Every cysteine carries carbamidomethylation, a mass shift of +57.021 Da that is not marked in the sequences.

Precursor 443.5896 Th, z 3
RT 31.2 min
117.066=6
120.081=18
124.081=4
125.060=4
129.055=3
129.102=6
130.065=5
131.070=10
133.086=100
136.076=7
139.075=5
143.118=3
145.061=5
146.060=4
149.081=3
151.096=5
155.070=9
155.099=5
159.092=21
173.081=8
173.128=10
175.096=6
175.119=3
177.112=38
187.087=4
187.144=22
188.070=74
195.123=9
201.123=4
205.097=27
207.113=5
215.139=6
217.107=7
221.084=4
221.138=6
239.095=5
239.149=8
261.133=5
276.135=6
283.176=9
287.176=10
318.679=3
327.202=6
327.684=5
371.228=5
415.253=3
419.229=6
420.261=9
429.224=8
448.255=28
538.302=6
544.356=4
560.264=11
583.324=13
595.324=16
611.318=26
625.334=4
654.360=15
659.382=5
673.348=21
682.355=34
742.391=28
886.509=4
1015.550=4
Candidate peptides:
#1 LSIENLDLAGKR	probable
Monoisotopic mass: 1327.7460 Da
Precursor error: +0.8 ppm
Bond coverage: 6 of 11
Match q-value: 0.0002
Measured neutral mass: 1327.747 Da
Order not shown by the fragments: L1-S2, N5-L6, L8-K11
Assignments:
- a(2)+, 173.128
- y(1)+, 175.119
- b(2)+, 201.123
- y(5)+, 544.356
- y(6)+, 659.382
- y(8)+, 886.509
- y(9)+, 1015.550

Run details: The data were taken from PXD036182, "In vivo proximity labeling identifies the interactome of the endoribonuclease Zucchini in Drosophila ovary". The sample under study is from Drosophila melanogaster. Recorded for this sample: material: ovary; extract: streptavidin-enriched biotinylated peptides. The protease here was trypsin. Acquired on Orbitrap Eclipse with HCD.